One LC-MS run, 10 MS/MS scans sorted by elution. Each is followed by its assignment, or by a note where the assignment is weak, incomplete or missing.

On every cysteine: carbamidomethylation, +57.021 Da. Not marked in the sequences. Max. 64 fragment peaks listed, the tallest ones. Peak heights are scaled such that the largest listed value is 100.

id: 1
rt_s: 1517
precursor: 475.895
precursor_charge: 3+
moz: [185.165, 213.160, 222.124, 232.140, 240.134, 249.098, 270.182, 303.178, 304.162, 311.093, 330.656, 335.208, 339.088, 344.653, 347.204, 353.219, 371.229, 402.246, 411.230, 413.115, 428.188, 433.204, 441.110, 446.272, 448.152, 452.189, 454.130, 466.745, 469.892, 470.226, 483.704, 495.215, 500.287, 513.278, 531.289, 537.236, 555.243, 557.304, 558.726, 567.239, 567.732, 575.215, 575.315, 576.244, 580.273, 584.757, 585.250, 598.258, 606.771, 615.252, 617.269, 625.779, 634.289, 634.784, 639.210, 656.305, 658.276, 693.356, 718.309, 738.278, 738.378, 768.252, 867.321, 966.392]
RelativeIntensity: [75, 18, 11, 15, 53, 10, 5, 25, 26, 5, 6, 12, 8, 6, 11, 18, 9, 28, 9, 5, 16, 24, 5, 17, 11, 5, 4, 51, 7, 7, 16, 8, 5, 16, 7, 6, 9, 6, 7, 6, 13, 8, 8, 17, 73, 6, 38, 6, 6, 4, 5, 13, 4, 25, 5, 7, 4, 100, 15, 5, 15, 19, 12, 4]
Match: IVGQEHYEVATR and an aluminium ion in place of three protons (+23.958 Da), position not fixed by the fragments (likely)
Matched peaks:
| m/z | ion |
|---|---|
| 185.165 | a2 |
| 213.160 | b2 |
| 270.182 | b3 |
| 344.653 | b6++ |
| 347.204 | y3 |
| 446.272 | y4 |
| 469.892 | prec-H2O+++ |
| 470.226 | prec-H2O+++ iso1 |
| 557.304 | y5-H2O |
| 575.315 | y5 |
| 598.258 | y10-H2O++ |
| 738.378 | y6 |

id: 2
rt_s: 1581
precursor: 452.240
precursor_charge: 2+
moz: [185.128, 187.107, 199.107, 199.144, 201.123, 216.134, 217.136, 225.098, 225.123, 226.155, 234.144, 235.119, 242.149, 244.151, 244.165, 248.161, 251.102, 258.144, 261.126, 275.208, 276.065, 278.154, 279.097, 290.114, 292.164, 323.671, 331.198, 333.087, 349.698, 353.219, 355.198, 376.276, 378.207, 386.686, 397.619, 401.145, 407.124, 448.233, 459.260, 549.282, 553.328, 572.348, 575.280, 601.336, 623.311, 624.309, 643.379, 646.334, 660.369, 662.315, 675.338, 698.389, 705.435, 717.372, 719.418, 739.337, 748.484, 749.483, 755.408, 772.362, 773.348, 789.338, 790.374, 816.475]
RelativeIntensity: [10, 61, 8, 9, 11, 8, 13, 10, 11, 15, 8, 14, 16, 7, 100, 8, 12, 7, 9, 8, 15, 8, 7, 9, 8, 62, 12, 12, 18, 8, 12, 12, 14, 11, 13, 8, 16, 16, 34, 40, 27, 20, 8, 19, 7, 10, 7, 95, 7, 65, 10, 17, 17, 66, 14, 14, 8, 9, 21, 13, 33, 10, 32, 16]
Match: SVAPTICR (very likely)
Modified residues: only the fixed ones; Molecular formula: C37H66N12O12S; Share of listed intensity explained: 29%; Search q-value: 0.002; Taxon: Chaetomium thermophilum; Peptide ends: one end was not made by the enzyme
Matched peaks:
| m/z | ion |
|---|---|
| 187.107 | b2 |
| 258.144 | b3 |
| 323.671 | y5++ |
| 355.198 | b4 |
| 448.233 | y3 |
| 549.282 | y4 |
| 646.334 | y5 |
| 717.372 | y6 |

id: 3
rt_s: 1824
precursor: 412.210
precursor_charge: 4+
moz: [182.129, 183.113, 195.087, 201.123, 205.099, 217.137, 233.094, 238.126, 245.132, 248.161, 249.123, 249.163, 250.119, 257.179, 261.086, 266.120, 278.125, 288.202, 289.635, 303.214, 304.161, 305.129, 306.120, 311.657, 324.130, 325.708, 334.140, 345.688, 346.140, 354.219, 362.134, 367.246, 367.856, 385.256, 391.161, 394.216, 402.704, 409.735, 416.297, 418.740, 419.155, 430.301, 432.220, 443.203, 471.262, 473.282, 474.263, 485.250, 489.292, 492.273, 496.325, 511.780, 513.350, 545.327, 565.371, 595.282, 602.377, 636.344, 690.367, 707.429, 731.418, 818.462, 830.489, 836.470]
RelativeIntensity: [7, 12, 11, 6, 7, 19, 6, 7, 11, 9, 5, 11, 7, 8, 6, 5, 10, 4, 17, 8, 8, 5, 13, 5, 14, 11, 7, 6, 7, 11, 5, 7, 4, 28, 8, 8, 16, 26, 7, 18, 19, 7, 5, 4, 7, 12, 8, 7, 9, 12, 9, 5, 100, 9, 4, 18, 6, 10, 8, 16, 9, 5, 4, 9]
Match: IMT(-h2o)DYGFEGHPLRK (toss-up) / IMTD(-h2o)YGFEGHPLRK (long shot) / IMTDYGFE(-h2o)GHPLRK (long shot)
Positional isomers that this scan does not fully resolve.
Matched peaks under the best match:
| m/z | ion |
|---|---|
| 195.087 | GH internal |
| 217.137 | a2 |
| 245.132 | b2 |
| 257.179 | y4++ |
| 303.214 | y2 |
| 306.120 | EGH-H2O internal |
| 324.130 | EGH internal |
| 325.708 | y5++ |
| 334.140 | GFE internal |
| 354.219 | y6++ |
| 362.134 | T(-h2o)DY internal |
| 367.246 | PLR internal |
| 391.161 | GFEG internal |
| 409.735 | y7-H2O++ |
| 416.297 | y3 |
| 418.740 | y7++ |
| 419.155 | T(-h2o)DYG internal |
| 492.273 | y8++ |
| 496.325 | y4-NH3 |
| 511.780 | y9-H2O++ |
| 513.350 | y4 |
| 707.429 | y6 |
| 818.462 | y7-H2O |
| 836.470 | y7 |

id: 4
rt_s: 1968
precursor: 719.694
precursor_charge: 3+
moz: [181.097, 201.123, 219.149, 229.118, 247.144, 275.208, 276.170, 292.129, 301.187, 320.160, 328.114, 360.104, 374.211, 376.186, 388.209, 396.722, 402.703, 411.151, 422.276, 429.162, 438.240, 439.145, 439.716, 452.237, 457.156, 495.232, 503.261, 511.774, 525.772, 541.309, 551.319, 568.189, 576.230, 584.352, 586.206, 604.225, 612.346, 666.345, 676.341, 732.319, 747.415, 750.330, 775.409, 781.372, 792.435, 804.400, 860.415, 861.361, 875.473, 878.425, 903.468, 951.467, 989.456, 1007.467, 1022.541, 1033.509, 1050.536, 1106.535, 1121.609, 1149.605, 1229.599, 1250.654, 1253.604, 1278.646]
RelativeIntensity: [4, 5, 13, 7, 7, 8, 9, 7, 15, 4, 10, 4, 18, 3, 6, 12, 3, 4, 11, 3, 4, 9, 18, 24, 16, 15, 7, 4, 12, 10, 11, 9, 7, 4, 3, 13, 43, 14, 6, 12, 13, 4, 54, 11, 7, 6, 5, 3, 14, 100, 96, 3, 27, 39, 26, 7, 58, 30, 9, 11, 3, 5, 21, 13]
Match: VVRGEAYQFVEPDDEFKK picked at isotope +1 (near certain)
Modified residues: none; Molecular formula: C98H146N24O31; Share of listed intensity explained: 86%; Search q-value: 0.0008; Taxon: Chaetomium thermophilum
Matched peaks:
| m/z | ion |
|---|---|
| 201.123 | VE-CO internal |
| 219.149 | FV-CO internal |
| 229.118 | VE internal |
| 247.144 | FV internal |
| 275.208 | y2 |
| 276.170 | FK internal |
| 292.129 | YQ internal |
| 328.114 | PDD internal |
| 360.104 | DDE internal |
| 376.186 | FVE internal |
| 388.209 | b7++ |
| 422.276 | y3 |
| 439.716 | y7++ |
| 452.237 | b8++ |
| 457.156 | EPDD internal |
| 495.232 | y8-H2O++ |
| 525.772 | b9++ |
| 541.309 | b5 |
| 551.319 | y4 |
| 584.352 | a6 |
| 604.225 | PDDEF internal |
| 612.346 | b6 |
| 666.345 | y5 |
| 732.319 | PDDEFK internal |
| 747.415 | a7 |
| 775.409 | b7 |
| 781.372 | y6 |
| 860.415 | y7-H2O |
| 875.473 | a8 |
| 878.425 | y7 |
| 903.468 | b8 |
| 989.456 | y8-H2O |
| 1007.467 | y8 |
| 1022.541 | a9 |
| 1033.509 | b9-NH3 |
| 1050.536 | b9 |
| 1106.535 | y9 |
| 1121.609 | a10 |
| 1149.605 | b10 |
| 1250.654 | a11 |
| 1253.604 | y10 |
| 1278.646 | b11 |

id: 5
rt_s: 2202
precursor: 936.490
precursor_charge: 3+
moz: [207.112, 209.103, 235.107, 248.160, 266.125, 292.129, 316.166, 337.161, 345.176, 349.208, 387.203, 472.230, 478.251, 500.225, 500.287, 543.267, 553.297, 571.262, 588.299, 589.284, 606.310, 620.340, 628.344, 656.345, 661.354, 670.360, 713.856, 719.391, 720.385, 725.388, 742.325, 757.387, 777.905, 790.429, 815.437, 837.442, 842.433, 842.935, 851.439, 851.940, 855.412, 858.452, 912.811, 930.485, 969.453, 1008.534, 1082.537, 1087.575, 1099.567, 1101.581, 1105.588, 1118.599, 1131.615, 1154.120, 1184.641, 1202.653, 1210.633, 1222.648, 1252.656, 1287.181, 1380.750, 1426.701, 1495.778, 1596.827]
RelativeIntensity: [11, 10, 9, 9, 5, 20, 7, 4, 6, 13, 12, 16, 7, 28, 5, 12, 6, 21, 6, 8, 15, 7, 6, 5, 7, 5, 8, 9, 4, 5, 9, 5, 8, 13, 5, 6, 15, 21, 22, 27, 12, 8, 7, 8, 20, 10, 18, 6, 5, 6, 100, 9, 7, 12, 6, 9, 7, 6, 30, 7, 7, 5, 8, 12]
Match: AYGAHAGNLNLKTDKFPAFAIQETTK picked at isotope +1 (near certain)
Modified residues: none; Molecular formula: C127H196N34O38; Share of listed intensity explained: 87%; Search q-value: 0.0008; Taxon: Chaetomium thermophilum
Matched peaks:
| m/z | ion |
|---|---|
| 207.112 | a2 |
| 209.103 | AH internal |
| 235.107 | b2 |
| 248.160 | y2 |
| 266.125 | GAH internal |
| 292.129 | b3 |
| 316.166 | FPA internal |
| 337.161 | GAHA internal |
| 345.176 | KTD internal |
| 349.208 | y3 |
| 387.203 | y7-NH3++ |
| 472.230 | a5 |
| 478.251 | y4 |
| 500.225 | b5 |
| 500.287 | PAFAI internal |
| 543.267 | a6 |
| 553.297 | y10++ |
| 571.262 | b6 |
| 588.299 | y5-H2O |
| 589.284 | y5-NH3 |
| 606.310 | y5 |
| 628.344 | PAFAIQ internal |
| 656.345 | b13++ |
| 713.856 | b14++ |
| 719.391 | y6 |
| 742.325 | b8 |
| 777.905 | b15++ |
| 790.429 | y7 |
| 842.433 | b16-H2O++ |
| 842.935 | b16-H2O++ iso1 |
| 851.439 | b16++ |
| 851.940 | b16++ iso1 |
| 855.412 | b9 |
| 930.485 | prec-NH3+++ |
| 969.453 | b10 |
| 1008.534 | y9 |
| 1082.537 | b11 |
| 1087.575 | y10-H2O |
| 1105.588 | y10 |
| 1118.599 | y20++ |
| 1154.120 | y21++ |
| 1210.633 | b12 |
| 1222.648 | y22++ |
| 1252.656 | y11 |
| 1380.750 | y12 |
| 1426.701 | b14 |
| 1495.778 | y13 |
| 1596.827 | y14 |

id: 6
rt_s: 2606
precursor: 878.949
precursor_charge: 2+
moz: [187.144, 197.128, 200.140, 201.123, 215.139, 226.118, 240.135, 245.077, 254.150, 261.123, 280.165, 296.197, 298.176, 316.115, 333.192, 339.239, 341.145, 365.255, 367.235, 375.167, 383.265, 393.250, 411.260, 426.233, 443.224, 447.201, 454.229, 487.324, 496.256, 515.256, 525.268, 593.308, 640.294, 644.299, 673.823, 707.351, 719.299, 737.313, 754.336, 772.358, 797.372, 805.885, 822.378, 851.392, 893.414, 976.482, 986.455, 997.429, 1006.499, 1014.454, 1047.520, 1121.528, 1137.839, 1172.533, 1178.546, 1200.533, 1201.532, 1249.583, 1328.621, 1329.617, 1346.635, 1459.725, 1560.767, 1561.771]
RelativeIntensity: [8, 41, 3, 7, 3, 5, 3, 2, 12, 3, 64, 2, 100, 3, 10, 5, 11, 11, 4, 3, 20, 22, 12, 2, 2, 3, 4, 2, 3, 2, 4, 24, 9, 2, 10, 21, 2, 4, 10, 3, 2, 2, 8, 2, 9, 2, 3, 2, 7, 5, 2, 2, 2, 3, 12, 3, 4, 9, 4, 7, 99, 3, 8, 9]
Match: PVTIPAGDIADNPYWK (near certain)
Modified residues: none; Molecular formula: C82H121N19O24; Share of listed intensity explained: 83%; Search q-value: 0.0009; Taxon: Chaetomium thermophilum; Peptide ends: one end was not made by the enzyme
Matched peaks:
| m/z | ion |
|---|---|
| 187.144 | TI-CO internal |
| 197.128 | b2 |
| 201.123 | VT internal |
| 215.139 | TI internal |
| 226.118 | PAG internal |
| 261.123 | PY internal |
| 280.165 | b3-H2O |
| 298.176 | b3 |
| 333.192 | y2 |
| 341.145 | PAGD internal |
| 375.167 | NPY internal |
| 383.265 | a4 |
| 393.250 | b4-H2O |
| 411.260 | b4 |
| 447.201 | PYW internal |
| 454.229 | PAGDI internal |
| 496.256 | y3 |
| 525.268 | PAGDIA internal |
| 593.308 | y4 |
| 673.823 | y12++ |
| 707.351 | y5 |
| 822.378 | y6 |
| 893.414 | y7 |
| 1006.499 | y8 |
| 1121.528 | y9 |
| 1178.546 | y10 |
| 1249.583 | y11 |
| 1328.621 | y12-H2O |
| 1329.617 | y12-NH3 |
| 1346.635 | y12 |
| 1459.725 | y13 |
| 1560.767 | y14 |
| 1561.771 | y14 iso1 |

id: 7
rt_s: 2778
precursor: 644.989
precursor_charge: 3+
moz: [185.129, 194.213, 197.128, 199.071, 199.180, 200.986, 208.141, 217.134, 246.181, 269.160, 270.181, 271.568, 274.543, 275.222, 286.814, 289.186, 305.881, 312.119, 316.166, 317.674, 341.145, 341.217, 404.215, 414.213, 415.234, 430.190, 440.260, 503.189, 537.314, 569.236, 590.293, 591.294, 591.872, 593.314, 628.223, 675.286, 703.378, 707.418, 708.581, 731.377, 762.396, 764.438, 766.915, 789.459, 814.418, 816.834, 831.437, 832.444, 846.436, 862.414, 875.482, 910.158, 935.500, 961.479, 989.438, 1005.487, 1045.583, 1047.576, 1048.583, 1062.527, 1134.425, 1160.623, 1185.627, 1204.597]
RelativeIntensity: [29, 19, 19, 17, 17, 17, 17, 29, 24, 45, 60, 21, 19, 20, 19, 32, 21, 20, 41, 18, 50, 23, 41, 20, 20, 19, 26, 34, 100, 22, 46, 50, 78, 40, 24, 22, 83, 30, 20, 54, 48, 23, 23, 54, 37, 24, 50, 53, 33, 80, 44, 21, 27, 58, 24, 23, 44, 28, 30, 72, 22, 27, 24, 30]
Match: GVIAGAMEDGSLQLWDAAK picked at isotope +1 (very likely)
Modified residues: none; Molecular formula: C84H134N22O28S; Share of listed intensity explained: 21%; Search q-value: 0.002; Taxon: Chaetomium thermophilum
Matched peaks:
| m/z | ion |
|---|---|
| 270.181 | b3 |
| 289.186 | y3 |
| 341.217 | b4 |
| 404.215 | y4 |
| 590.293 | y5 |
| 591.294 | y5 iso1 |
| 703.378 | y6 |
| 814.418 | y7-NH3 |
| 831.437 | y7 |
| 832.444 | y7 iso1 |

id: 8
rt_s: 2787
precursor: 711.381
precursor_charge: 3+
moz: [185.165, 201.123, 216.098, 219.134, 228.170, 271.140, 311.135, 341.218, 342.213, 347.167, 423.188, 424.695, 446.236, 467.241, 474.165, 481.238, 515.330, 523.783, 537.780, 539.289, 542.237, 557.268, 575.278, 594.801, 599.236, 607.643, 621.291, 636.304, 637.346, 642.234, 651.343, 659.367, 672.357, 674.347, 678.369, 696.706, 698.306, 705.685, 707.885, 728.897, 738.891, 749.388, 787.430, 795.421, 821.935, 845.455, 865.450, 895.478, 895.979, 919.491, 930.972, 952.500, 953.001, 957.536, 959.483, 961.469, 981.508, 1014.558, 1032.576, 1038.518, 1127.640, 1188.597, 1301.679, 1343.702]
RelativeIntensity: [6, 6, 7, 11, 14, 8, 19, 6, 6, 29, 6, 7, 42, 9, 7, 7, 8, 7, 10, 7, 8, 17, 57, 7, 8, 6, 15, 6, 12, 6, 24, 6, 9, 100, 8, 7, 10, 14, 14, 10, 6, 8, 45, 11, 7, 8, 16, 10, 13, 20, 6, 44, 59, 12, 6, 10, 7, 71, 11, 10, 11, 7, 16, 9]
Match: VKNTVNPDIIGGLIVEVGDR with an aluminium ion in place of three protons (+23.958 Da); the site is not settled (very likely)
Taxon: Chaetomium thermophilum
Matched peaks:
| m/z | ion |
|---|---|
| 201.123 | TV internal |
| 216.098 | NT internal |
| 228.170 | b2 |
| 341.218 | IIGG internal |
| 342.213 | b3 |
| 347.167 | y3 |
| 446.236 | y4 |
| 557.268 | y5-H2O |
| 575.278 | y5 |
| 674.347 | y6 |
| 738.891 | y14++ |
| 787.430 | y7 |
| 957.536 | y9 |
| 1014.558 | y10 |
| 1127.640 | y11 |

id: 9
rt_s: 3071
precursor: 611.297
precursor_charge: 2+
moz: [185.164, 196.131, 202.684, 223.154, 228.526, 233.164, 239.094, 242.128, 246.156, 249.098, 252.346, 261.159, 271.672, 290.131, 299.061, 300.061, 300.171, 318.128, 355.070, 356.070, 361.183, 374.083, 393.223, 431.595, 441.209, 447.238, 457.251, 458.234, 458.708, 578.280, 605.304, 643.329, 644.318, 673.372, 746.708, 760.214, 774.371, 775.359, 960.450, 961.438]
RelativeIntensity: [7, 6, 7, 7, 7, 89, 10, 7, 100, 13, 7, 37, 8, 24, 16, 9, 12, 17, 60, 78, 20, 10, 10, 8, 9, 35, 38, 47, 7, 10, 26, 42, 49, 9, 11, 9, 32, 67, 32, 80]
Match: FLWMWPN(deam)AR (near certain)
Modified residues: deamidation on N7; Molecular formula: C60H80N14O12S; Share of listed intensity explained: 55%; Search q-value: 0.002; Taxon: Chaetomium thermophilum
Matched peaks:
| m/z | ion |
|---|---|
| 233.164 | a2 |
| 246.156 | y2 |
| 261.159 | b2 |
| 290.131 | WM-CO internal |
| 300.171 | LW internal |
| 318.128 | WM internal |
| 361.183 | y3 |
| 441.209 | y4-NH3 |
| 447.238 | b3 |
| 458.234 | y4 |
| 578.280 | b4 |
| 644.318 | y5 |
| 775.359 | y6 |
| 961.438 | y7 |

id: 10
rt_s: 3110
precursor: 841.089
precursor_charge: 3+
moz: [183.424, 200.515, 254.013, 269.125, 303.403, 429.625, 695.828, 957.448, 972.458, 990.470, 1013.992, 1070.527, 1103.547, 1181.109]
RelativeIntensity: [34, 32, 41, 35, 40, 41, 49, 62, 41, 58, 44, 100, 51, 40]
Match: unassigned

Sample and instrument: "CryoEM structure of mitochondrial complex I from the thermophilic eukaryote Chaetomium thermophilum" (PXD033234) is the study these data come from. This one is from Thermochaetoides thermophila. Mitochondrial complex I was purified from the thermophilic fungus Chaetomium thermophilum for a cryo-EM structure study. A single proteomic run checks the protein composition of the purified complex. Conditions of this sample: material: purified mitochondrial complex I. The proteins had been digested by trypsin. MS instrument: Orbitrap Fusion Lumos | fragmentation: HCD.